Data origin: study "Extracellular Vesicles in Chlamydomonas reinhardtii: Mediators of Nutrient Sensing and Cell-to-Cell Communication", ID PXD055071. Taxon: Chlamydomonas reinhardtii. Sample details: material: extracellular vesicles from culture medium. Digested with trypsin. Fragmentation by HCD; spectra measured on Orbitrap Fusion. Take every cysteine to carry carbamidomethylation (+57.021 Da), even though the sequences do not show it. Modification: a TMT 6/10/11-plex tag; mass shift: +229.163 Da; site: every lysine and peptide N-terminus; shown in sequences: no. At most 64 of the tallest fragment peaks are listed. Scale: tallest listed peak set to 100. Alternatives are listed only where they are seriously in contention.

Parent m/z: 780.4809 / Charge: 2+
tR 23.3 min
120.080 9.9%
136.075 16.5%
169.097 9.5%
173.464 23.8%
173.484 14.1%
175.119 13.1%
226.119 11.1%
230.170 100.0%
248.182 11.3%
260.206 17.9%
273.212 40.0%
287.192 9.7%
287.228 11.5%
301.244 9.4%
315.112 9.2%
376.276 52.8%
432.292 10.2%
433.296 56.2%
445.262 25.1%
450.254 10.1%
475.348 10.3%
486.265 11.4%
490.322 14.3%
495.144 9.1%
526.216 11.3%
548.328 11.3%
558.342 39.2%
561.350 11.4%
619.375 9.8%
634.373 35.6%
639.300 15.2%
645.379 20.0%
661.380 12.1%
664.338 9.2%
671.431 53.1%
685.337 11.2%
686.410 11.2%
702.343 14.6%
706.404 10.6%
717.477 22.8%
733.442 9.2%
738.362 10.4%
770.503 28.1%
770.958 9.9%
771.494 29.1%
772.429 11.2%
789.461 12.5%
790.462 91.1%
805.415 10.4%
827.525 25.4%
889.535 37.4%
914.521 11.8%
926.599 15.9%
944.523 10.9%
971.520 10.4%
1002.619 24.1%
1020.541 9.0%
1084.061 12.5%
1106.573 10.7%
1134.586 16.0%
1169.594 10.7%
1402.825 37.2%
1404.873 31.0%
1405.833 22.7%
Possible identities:
1. GSALLVGVGGSGK, 99%
Mods: only the fixed ones
Elemental formula: C63[13C]8H124N16[15N]2O20
Precursor error: +1.5 ppm
Cleavages seen: 9 of 12
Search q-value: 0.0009
Protein match: AAA+ ATPase domain-containing protein (CHLRE_11g476050v5, A0A2K3D8D3)
Location: 1307-1319
Species: Chlamydomonas reinhardtii
Precursor neutral mass: 1558.947 Da
Annotated peaks: 230.170: intact tag; 287.192: b1; 376.276: y1; 433.296: y2; 445.262: b3; 558.342: b4; 634.373: y5; 671.431: b5; 733.442: y6; 770.503: b6; 790.462: y7; 827.525: b7; 889.535: y8; 926.599: b8; 1002.619: y9